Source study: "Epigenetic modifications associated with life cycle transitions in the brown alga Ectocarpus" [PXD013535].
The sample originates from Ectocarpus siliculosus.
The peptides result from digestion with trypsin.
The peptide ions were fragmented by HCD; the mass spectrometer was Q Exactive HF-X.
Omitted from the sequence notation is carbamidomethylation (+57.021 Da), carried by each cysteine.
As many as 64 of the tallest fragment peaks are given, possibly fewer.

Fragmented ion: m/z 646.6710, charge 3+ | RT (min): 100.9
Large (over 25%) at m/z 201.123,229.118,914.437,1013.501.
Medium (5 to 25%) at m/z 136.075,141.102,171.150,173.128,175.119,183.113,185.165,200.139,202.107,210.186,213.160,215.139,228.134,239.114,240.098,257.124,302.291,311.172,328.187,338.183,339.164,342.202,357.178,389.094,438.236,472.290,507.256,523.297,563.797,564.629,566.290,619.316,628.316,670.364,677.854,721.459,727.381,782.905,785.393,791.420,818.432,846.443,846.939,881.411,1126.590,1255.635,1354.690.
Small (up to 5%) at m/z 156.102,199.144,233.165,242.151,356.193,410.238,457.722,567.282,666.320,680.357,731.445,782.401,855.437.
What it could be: {"DIQQVVEIVEDFGKYR": 0.99}
PTMs: none; Elemental formula: C87H136N22O28; Cleavages seen: 13 of 15; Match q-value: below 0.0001; Species: Ectocarpus siliculosus; Observed mass: 1936.991 Da; Order not fixed by the main ion series: D1-I2, G13-K14
What each peak is: imm. Y = 136.08, int. VV-CO = 171.15, y1 = 175.12, int. IV-CO = 185.17, int. VV = 199.14, int. QV-CO = 200.14, a2 = 201.12, int. IV = 213.16, int. QV = 228.13, b2 = 229.12, int. IQ = 242.15, int. QQ = 257.12, int. VVE = 328.19, y2 = 338.18, b3-H2O = 339.16, int. VEI = 342.20, int. QQV = 356.19, b3 = 357.18, y7²⁺ = 457.72, y8²⁺ = 507.26, y4 = 523.30, y9²⁺ = 563.80, b5-H2O = 566.29, b5-NH3 = 567.28, y10-H2O²⁺ = 619.32, y10²⁺ = 628.32, y5 = 670.36, y11²⁺ = 677.85, y12²⁺ = 727.38, y13-H2O²⁺ = 782.40, y13-NH3²⁺ = 782.91, y6 = 785.39, y13²⁺ = 791.42, y14-H2O²⁺ = 846.44, y14-NH3²⁺ = 846.94, y14²⁺ = 855.44, y7 = 914.44, y8 = 1013.50, y9 = 1126.59, y10 = 1255.64, y11 = 1354.69